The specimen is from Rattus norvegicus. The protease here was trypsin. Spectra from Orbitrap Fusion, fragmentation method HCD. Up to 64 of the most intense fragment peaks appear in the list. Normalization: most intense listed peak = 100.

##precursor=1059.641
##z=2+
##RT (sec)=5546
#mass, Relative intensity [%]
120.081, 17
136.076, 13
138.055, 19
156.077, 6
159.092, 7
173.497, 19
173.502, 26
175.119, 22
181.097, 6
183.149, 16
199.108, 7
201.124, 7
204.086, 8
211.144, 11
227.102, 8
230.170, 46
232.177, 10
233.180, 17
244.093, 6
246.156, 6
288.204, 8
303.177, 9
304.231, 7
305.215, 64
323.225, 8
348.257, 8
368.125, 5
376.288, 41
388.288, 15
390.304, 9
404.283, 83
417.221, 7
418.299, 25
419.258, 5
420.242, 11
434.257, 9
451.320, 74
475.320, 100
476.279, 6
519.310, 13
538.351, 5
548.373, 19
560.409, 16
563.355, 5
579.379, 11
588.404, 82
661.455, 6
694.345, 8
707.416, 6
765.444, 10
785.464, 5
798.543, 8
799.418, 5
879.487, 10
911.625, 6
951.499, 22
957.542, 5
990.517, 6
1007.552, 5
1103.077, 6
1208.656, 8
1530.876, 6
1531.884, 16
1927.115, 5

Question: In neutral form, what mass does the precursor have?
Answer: In daltons, 2117.267, from (m/z − 1.00728) × 2.

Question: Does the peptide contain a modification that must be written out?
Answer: Yes, it carries a TMTpro tag on the N-terminus and a TMTpro tag on K14.

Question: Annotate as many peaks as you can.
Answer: y1 +K[TMTpro] (451.320) | y2 +Q (579.379) | y4 +GE (765.444) | y5 +N (879.487) | y6 +Q (1007.552) | y11 (1530.876) | b1 +[TMTpro]-V (404.283) | b2 +A (475.320) | b3 +I (588.404) | b5 +PL (798.543) | b6 +L (911.625) | y6-NH3 (990.517) | a1 (376.288) | a3 (560.409) | int IP-CO (183.149) | int LS (201.124) | int IP (211.144) | intact tag (305.215)

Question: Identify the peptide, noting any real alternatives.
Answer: [TMTpro]-VAIPLLSIQNGEQK[TMTpro] (confidence 99%)

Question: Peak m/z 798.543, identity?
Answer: It is b5 at m/z 798.543: the first 5 residues (VAIPL), charge 1+.

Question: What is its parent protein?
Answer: Multiple C2 and transmembrane domain-containing protein 1 (Mctp1, D4ABL6), residues 654 to 667.